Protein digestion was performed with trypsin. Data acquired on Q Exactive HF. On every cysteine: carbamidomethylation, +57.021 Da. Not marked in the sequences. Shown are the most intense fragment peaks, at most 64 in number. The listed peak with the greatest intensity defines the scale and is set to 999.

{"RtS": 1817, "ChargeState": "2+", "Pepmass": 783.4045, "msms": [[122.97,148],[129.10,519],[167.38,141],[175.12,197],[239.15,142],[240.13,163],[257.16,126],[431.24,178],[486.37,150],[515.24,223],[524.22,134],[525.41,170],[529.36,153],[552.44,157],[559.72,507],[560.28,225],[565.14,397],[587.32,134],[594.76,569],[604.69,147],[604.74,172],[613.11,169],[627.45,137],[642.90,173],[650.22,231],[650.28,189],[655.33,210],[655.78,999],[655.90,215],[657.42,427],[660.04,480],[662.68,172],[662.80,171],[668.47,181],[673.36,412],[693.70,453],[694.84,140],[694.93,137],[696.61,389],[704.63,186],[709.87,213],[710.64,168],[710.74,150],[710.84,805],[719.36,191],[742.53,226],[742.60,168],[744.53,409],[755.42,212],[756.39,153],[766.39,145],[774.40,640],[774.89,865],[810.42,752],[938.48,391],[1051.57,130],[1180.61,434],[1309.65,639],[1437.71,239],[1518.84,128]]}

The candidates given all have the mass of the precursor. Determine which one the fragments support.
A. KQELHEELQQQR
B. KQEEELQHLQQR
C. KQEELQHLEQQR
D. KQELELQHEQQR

C - KQEELQHLEQQR. In terms of matched b and y ions, the counts are 8 for A, 10 for B, 15 for C and 10 for D.

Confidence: very strong
Identified fragments: 774.89 is prec-NH3++, 710.84 is y11-NH3++, 810.42 is y6, 774.40 is prec-H2O++, 1309.65 is y10, 1180.61 is y9, 673.36 is y5, 938.48 is y7, 1437.71 is y11, 560.28 is y4, 515.24 is b4, 655.33 is y10++, 175.12 is y1, 719.36 is y11++, 431.24 is y3, 240.13 is b2-NH3, 756.39 is b6, 239.15 is b2-H2O, 1051.57 is y8, 257.16 is b2